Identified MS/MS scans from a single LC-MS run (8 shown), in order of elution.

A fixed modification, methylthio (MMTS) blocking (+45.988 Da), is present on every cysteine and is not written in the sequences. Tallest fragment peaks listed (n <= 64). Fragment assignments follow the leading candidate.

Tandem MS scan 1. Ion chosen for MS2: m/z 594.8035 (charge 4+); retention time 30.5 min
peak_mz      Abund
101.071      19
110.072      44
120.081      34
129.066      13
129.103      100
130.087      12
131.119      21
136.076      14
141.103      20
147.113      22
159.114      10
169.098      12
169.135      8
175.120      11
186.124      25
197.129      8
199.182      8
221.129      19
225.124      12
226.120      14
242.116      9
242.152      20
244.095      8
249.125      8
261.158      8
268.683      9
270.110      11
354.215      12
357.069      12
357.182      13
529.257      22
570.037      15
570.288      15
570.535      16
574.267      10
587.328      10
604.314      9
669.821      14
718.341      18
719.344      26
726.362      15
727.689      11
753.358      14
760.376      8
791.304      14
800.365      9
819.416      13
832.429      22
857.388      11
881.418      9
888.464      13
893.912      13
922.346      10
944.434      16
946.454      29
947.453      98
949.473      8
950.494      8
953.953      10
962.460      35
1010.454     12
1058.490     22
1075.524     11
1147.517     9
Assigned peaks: 147.113: y1 +K; 261.158: y2 +N; 753.358: y6; 881.418: y7 +Q; 1010.454: y8 +E; 1147.517: y9 +H; 574.267: y9++; 800.365: y13++; 857.388: y14++ +N; 962.460: y16++ +PL; 570.037: y20++++; 197.129: b2 +VP; 129.103: y1-H2O; 130.087: y1-NH3; 953.953: y16-NH3++; 949.473: b17-NH3++; 169.135: a2; 226.120: int. PAG; 354.215: int. PAGK; 101.071: Imm-Q; 110.072: Imm-H; 120.081: Imm-F; 136.076: Imm-Y; 570.288: y20++++ isotope; 570.535: y20++++ 2nd isotope
Top candidate: VPAGKPLNSFAFHEQYQNSNK
Confidence: 0.90
Stretches of unproven order: A3-K5, P6-L7, S9-F12, Y16-S19

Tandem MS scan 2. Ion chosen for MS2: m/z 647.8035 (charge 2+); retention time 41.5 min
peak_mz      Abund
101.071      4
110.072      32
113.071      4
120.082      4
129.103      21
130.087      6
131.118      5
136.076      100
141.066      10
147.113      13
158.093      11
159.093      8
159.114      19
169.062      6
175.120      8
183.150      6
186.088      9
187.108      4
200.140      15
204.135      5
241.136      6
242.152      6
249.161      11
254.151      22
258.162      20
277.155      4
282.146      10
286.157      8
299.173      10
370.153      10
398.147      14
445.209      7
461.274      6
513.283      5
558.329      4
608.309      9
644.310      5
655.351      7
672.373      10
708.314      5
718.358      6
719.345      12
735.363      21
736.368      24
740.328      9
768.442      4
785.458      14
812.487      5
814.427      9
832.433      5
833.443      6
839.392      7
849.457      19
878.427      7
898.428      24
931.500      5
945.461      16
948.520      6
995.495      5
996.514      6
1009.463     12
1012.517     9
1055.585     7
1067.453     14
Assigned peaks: 175.120: y1 +R; 708.314: y6; 878.427: y8 +GL; 1009.463: y9 +M; 286.157: b2 +WV; 158.093: y1-NH3; 814.427: y8-CH4SO; 945.461: y9-CH4SO; 258.162: a2; 101.071: Imm-Q; 159.093: Imm-W
Top candidate: WVMGLSNGQM[Oxidation]R
Confidence: 0.90
Stretches of unproven order: W1-V2, G4-L5, S6-M10

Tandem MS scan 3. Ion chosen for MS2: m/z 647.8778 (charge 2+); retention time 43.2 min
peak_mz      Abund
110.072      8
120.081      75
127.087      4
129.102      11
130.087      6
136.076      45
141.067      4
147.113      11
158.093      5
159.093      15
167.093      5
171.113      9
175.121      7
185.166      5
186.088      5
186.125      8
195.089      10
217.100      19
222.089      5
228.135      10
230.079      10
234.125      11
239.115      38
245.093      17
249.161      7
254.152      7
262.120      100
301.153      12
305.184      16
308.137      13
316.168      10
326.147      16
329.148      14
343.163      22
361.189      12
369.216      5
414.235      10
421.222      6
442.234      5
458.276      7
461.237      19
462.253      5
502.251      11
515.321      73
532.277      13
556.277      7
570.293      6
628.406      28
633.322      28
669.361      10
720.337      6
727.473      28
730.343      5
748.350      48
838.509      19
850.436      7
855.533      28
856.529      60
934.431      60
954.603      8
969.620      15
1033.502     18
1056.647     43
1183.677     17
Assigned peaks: 175.121: y1 +R; 856.529: y8; 969.620: y9 +L; 1056.647: y10 +S; 239.115: b2 +TH; 326.147: b3 +S; 158.093: y1-NH3; 308.137: b3-H2O; 421.222: b4-H2O; 110.072: Imm-H
Top candidate: THSLPLTSLVAR
Confidence: 0.90
Stretches of unproven order: T1-H2, P5-A11

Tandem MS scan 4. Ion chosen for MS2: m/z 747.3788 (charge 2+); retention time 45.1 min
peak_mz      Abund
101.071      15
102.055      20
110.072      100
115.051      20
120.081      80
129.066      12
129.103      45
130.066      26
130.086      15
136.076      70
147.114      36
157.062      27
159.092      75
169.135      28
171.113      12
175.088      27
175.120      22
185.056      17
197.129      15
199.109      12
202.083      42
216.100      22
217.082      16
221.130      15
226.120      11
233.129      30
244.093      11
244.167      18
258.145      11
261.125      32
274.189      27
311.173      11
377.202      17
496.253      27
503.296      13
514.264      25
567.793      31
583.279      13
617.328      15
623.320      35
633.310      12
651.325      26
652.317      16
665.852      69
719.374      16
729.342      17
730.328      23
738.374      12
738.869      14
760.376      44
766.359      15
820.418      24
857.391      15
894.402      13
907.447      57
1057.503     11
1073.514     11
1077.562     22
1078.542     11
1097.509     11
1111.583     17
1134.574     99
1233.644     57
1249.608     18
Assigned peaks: 175.120: y1 +R; 274.189: y2 +V; 623.320: y5 +GYE; 760.376: y6 +H; 907.447: y7 +F; 1077.562: y9 +GI; 1134.574: y10 +G; 567.793: y10++; 1233.644: y11 +V; 617.328: y11++; 665.852: y12++ +P; 261.125: b2 +YP; 651.325: b12-H2O++; 233.129: a2; 738.374: prec-H2O++; 738.869: prec-NH3++; 115.051: int. GG; 169.135: int. PV-CO; 171.113: int. GI; 197.129: int. PV; 311.173: int. PVGG; 102.055: Imm-E; 110.072: Imm-H; 120.081: Imm-F; 136.076: Imm-Y
Top candidate: YPVGGIFHGYEVR
Confidence: 0.99
Stretches of unproven order: G5-I6, G9-E11

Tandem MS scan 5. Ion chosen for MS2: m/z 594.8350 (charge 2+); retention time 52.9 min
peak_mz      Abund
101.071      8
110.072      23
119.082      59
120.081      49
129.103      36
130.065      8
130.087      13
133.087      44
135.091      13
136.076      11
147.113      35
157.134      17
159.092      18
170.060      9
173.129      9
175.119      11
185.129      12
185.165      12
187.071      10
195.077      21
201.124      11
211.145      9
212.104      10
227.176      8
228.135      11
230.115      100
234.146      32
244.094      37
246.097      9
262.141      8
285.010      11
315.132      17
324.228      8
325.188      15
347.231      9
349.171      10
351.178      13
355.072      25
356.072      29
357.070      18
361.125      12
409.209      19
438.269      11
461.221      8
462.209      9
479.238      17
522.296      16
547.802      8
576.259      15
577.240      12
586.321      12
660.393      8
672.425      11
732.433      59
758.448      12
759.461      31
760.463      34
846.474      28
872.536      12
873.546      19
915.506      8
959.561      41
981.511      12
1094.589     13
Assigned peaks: 147.113: y1 +K; 262.141: y2 +D; 409.209: y3 +F; 522.296: y4 +L; 732.433: y6 +PL; 846.474: y7 +N; 959.561: y8 +I; 230.115: b2 +TQ; 129.103: y1-H2O; 130.087: y1-NH3; 212.104: b2-H2O; 325.188: b3-H2O; 586.321: prec-NH3++; 324.228: int. PLL; 101.071: Imm-Q; 120.081: Imm-F
Top candidate: TQINPLLFDK
Confidence: 0.99
Stretches of unproven order: T1-Q2, P5-L6

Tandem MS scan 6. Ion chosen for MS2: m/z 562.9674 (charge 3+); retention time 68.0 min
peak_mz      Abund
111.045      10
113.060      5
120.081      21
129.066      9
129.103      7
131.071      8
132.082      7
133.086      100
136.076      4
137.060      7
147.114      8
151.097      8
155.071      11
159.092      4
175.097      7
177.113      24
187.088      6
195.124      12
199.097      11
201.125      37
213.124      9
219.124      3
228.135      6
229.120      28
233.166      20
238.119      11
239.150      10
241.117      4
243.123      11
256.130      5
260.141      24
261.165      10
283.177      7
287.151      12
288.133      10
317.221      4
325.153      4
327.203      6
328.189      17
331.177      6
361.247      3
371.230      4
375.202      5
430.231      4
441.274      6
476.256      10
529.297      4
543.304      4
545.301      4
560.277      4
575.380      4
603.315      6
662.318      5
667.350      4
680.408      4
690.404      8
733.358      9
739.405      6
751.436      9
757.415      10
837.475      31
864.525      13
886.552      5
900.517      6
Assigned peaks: 147.114: y1 +K; 476.256: y4 +PTM; 662.318: y6 +AD; 733.358: y7 +A; 129.066: b2 +AG; 228.135: b3 +V; 543.304: b6 +AIM; 129.103: y1-H2O; 837.475: b10-H2O
Top candidate: AGVAIMALGAVAADPTMK
Confidence: 0.90
Stretches of unproven order: A1-G2, A4-M6, A7-V11, A13-D14, P15-M17

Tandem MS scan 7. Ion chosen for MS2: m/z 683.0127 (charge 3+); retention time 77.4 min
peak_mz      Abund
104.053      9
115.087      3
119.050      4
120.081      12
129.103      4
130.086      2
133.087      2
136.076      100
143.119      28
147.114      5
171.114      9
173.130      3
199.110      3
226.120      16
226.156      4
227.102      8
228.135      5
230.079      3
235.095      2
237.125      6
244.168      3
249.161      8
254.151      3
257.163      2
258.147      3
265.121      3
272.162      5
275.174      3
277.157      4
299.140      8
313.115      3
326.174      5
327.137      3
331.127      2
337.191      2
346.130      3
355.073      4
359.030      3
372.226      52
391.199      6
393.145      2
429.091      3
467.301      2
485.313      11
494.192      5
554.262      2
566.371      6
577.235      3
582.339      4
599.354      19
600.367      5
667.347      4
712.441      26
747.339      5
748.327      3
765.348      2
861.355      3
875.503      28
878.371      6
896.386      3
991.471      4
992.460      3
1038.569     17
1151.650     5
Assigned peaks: 147.114: y1 +K; 275.174: y2 +Q; 372.226: y3 +P; 485.313: y4 +L; 599.354: y5 +N; 712.441: y6 +L; 875.503: y7 +Y; 1038.569: y8 +Y; 1151.650: y9 +L; 171.114: b2 +GL; 272.162: b3 +T; 765.348: b7; 896.386: b8 +M; 129.103: y1-H2O; 130.086: y1-NH3; 257.163: y2-H2O; 258.147: y2-NH3; 467.301: y4-H2O; 254.151: b3-H2O; 747.339: b7-H2O; 878.371: b8-H2O; 143.119: a2; 244.168: a3; 226.120: int. PQ; 228.135: int. LN; 230.079: int. ND; 237.125: int. TY-CO; 249.161: int. LY-CO; 265.121: int. TY; 277.157: int. LY; 299.140: int. YY-CO; 313.115: int. NDT-H2O; 327.137: int. YY; 331.127: int. NDT; 391.199: int. YLN; 393.145: int. YND; 494.192: int. TYND; 554.262: int. YYLN; 104.053: Imm-M; 136.076: Imm-Y
Top candidate: GLTYNDTMLYYLNLPQK
Confidence: 0.99
Stretches of unproven order: G1-L2, Y4-T7

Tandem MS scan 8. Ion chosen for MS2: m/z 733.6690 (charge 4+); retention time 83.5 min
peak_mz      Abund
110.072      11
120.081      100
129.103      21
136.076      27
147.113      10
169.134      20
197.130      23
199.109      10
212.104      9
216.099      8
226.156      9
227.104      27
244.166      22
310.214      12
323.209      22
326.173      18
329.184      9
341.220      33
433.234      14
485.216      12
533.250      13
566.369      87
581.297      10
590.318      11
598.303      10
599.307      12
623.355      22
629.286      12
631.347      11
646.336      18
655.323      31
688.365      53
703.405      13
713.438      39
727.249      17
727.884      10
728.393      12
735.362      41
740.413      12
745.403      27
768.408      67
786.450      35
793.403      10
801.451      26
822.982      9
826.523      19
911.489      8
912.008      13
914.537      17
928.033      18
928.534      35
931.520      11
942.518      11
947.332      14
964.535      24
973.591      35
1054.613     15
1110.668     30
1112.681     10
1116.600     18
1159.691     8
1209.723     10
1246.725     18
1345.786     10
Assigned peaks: 147.113: y1 +K; 631.347: y6; 688.365: y7 +G; 801.451: y8 +I; 914.537: y9 +L; 1110.668: y11 +PV; 1209.723: y12 +V; 928.033: y18++; 485.216: b4; 598.303: b5 +L; 655.323: b6 +G; 768.408: b7 +I; 433.234: b8++ +P; 964.535: b9 +V; 129.103: y1-H2O; 728.393: b14-NH3++; 740.413: a7; 310.214: int. IPV; 533.250: int. PNPSH; 646.336: int. PNPSHI; 110.072: Imm-H; 120.081: Imm-F; 928.534: y18++ isotope
Top candidate: AFHELGIPVIPNPSHIVPVLIGNADLAK
Confidence: 0.99
Stretches of unproven order: A1-E4, P11-I16, P18-V19, N23-A27

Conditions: Source species: Saccharomyces cerevisiae. Recorded for this sample: material: mitochondria; method: Orbitrap Exploris 480, DDA positive mode. Digestion: trypsin.